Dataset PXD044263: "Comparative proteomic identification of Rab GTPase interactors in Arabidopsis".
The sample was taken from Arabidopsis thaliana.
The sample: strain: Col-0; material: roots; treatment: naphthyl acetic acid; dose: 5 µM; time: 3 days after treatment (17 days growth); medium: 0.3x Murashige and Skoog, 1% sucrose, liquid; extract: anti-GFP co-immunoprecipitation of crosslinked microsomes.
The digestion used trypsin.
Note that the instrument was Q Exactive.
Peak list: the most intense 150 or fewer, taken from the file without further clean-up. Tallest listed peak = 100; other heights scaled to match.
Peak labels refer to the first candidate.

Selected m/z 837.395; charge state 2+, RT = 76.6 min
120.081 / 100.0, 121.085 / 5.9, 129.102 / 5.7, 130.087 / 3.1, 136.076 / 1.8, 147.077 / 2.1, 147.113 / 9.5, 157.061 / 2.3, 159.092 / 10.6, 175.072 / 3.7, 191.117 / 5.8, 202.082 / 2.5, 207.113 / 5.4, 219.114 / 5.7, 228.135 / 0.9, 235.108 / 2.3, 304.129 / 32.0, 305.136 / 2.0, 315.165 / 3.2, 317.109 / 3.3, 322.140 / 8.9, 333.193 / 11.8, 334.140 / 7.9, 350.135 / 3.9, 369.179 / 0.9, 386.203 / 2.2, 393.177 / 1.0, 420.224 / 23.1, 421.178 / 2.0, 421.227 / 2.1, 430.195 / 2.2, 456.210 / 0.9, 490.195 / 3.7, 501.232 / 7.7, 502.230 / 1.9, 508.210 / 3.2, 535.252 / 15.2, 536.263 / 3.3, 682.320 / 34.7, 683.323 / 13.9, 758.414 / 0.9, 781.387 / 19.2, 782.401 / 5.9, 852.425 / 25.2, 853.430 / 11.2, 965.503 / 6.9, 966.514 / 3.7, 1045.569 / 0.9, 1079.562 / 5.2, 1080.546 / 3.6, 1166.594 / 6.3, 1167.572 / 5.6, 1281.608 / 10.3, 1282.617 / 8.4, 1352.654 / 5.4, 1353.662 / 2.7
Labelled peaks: 147.113: y1 +K, 333.193: y2 +W, 420.224: y3 +S, 535.252: y4 +D, 682.320: y5 +F, 781.387: y6 +V, 852.425: y7 +A, 965.503: y8 +L, 1079.562: y9 +N, 1166.594: y10 +S, 1281.608: y11 +D, 1352.654: y12 +A, 175.072: b2 +SS, 322.140: b3 +F, 393.177: b4 +A, 508.210: b5 +D, 129.102: y1-H2O, 130.087: y1-NH3, 157.061: b2-H2O, 304.129: b3-H2O, 490.195: b5-H2O, 147.077: a2, 191.117: int FA-CO, 202.082: int SN, 207.113: int SF-CO, 219.114: int FA, 228.135: int NL, 235.108: int SF, 315.165: int SNL, 317.109: int DSN, 334.140: int FAD, 350.135: int FDS, 386.203: int SNLA, 430.195: int DSNL, 120.081: Imm-F, 159.092: Imm-W, 121.085: Imm-F M+1, 305.136: b3-H2O M+1, 421.227: y3 M+1, 683.323: y5 M+1, 853.430: y7 M+1, 966.514: y8 M+1, 1282.617: y11 M+1, 1353.662: y12 M+1
Match: SSFADSNLAVFDSWK
Reliability: 99%
Modified residues: none
Intensity explained: 93%
Bond coverage: 13 of 14
Observed mass: 1672.775 Da
Residues whose order the peaks leave open: none